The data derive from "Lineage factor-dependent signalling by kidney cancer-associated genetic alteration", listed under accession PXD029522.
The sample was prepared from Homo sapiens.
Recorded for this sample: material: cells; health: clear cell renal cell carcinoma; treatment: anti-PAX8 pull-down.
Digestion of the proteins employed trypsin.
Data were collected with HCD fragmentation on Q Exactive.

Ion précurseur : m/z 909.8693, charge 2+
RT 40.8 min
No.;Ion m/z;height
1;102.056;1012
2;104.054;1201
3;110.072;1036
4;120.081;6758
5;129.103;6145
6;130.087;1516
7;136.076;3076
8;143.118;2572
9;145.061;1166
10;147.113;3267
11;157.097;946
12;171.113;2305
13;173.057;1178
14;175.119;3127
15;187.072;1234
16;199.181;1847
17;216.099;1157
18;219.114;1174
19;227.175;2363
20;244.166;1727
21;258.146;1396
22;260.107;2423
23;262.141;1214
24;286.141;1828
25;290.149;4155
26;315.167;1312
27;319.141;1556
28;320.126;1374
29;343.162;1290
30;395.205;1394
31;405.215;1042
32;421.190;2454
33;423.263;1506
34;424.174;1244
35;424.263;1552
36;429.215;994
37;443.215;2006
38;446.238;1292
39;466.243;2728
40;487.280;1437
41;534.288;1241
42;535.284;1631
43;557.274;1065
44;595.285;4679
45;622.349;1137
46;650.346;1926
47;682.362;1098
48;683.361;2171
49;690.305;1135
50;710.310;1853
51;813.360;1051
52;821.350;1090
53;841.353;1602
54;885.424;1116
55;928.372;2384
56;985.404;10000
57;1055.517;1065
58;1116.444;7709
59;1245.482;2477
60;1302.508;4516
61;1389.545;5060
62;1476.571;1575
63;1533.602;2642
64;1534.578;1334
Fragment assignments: 175.119 y1, 395.205 y3, 466.243 y4, 595.285 y5, 710.310 y6, 841.353 y7, 928.372 y8, 985.404 y9, 1116.444 y10, 1245.482 y11, 1302.508 y12, 1389.545 y13, 1476.571 y14, 1533.602 y15, 173.057 b2, 286.141 b3, 343.162 b4, 145.061 a2, 258.146 a3, 315.167 a4, 143.118 internal GL-CO, 171.113 internal GL, 187.072 internal GE, 102.056 imm(E), 104.054 imm(M), 136.076 imm(Y)
Assignment: DGLGSSGEMGSMDEAGYR
Assignment confidence: 99%
Alternatives: nothing close
Modified residues: none | Molecular formula: C71H111N21O31S2 | Theoretical neutral mass: 1817.7196 Da | Precursor error: +2.4 ppm | Bond coverage: 15 of 17 | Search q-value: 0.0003 | Protein: Isoform 5 of Immunoglobulin-like and fibronectin type III domain-containing protein 1 (IGFN1, Q86VF2-5) | Protein's organism: Homo sapiens | Observed mass: 1817.724 Da | Stretches of unproven order: D1-G2, G16-Y17